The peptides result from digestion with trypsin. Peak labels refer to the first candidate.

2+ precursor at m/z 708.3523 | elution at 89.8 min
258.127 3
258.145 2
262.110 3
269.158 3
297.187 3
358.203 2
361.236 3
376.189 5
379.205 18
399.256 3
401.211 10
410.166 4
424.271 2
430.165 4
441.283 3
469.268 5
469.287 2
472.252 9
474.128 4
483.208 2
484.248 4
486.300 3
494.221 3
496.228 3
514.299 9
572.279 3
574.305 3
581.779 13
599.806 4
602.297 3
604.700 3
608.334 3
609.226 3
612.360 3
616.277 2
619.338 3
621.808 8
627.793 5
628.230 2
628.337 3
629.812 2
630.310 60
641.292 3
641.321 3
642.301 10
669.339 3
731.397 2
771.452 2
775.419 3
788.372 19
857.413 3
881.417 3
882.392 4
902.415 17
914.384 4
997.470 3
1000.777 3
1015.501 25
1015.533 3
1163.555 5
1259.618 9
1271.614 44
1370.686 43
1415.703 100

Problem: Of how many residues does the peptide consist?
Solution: The peptide has 11 residues.

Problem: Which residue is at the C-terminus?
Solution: R, that is, arginine.

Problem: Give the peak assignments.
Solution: 379.205 [y3 +GFR] | 641.292 [y5 +FD] | 788.372 [y6 +F] | 902.415 [y7 +N] | 1015.501 [y8 +I] | 581.779 [y9^2 +F] | 1259.618 [y10 +P] | 630.310 [y10^2] | 401.211 [b3 +[Carbamidomethyl]-VPF] | 514.299 [b4 +I] | 628.337 [b5 +N] | 775.419 [b6 +F] | 997.470 [y8-H2O] | 621.808 [y10-NH3^2] | 1415.703 [prec] | 410.166 [internal-FFD] | 472.252 [internal-PFIN]

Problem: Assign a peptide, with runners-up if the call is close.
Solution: [Carbamidomethyl]-VPFINFFDGFR (prob. 0.90)

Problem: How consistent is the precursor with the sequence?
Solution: That is an error of -9.4 ppm, since the calculated m/z is 708.3590.

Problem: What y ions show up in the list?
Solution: y3, y5, y6, y7, y8, y9 and y10.